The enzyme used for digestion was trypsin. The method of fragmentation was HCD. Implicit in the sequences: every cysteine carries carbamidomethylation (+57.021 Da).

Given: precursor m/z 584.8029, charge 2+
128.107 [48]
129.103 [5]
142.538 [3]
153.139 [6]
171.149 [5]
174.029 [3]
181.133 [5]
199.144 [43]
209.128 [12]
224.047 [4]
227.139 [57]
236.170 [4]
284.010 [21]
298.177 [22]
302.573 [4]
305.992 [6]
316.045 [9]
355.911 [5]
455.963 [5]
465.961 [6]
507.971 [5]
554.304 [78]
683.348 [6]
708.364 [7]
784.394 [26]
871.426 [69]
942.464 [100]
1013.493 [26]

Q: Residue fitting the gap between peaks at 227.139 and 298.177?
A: The step is 71.038; alanine (A) has residue mass 71.037 and matches it.

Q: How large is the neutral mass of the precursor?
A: Computed: 1167.591 Da. Method: (m/z − 1.00728) × 2.

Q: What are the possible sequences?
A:
* (ac)-LAASTEPQGPR (0.99)

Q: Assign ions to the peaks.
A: y5+ = 554.304 | y6+ +E = 683.348 | y7+ +T = 784.394 | y8+ +S = 871.426 | y9+ +A = 942.464 | y10+ +A = 1013.493 | b2+ +(ac)-LA = 227.139 | b3+ +A = 298.177 | b2-H2O+ = 209.128 | a1+ = 128.107 | a2+ = 199.144

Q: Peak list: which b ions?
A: b2 and b3.

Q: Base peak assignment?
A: m/z 942.464: y9+, the last 9 residues (ASTEPQGPR), charge 1+.

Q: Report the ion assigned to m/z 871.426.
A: The ion y8+ accounts for m/z 871.426: the last 8 residues (STEPQGPR), charge 1+.